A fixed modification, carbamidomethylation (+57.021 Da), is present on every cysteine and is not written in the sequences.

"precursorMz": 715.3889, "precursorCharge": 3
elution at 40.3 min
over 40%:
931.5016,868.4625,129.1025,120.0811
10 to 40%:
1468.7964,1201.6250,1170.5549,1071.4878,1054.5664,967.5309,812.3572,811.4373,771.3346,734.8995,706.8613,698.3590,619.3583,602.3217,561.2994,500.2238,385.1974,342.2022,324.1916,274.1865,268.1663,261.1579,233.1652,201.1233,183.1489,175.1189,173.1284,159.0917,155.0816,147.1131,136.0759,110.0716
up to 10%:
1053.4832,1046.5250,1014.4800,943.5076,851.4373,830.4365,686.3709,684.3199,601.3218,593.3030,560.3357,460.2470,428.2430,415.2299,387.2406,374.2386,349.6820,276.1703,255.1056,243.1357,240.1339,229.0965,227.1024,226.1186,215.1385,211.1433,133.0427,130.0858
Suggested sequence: LFKASEPGLFSVGLHTGEVR
Reliability: 0.99
Modifications: none; Calculated mass: 2143.1426 Da; Backbone bonds with an ion: 14 of 19; Measured neutral mass: 2143.145 Da; Residues the ladder does not order: L1-F2, K3-E6, G17-E18
What each peak is:
m/z 175.1189: y1
m/z 274.1865: y2
m/z 460.2470: y4
m/z 561.2994: y5
m/z 698.3590: y6
m/z 349.6820: y6++
m/z 811.4373: y7
m/z 868.4625: y8
m/z 967.5309: y9
m/z 1054.5664: y10
m/z 1201.6250: y11
m/z 601.3218: y11++
m/z 686.3709: y13++
m/z 1468.7964: y14
m/z 734.8995: y14++
m/z 261.1579: b2
m/z 830.4365: b8
m/z 943.5076: b9
m/z 851.4373: y8-NH3
m/z 233.1652: a2
m/z 155.0816: int(PG)
m/z 227.1024: int(EP)
m/z 268.1663: int(PGL)
m/z 276.1703: int(FK)
m/z 110.0716: immonium H
m/z 120.0811: immonium F

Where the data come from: Recorded for this sample: run type: standard. The data were collected using HCD fragmentation. The sample consists of synthetic peptides.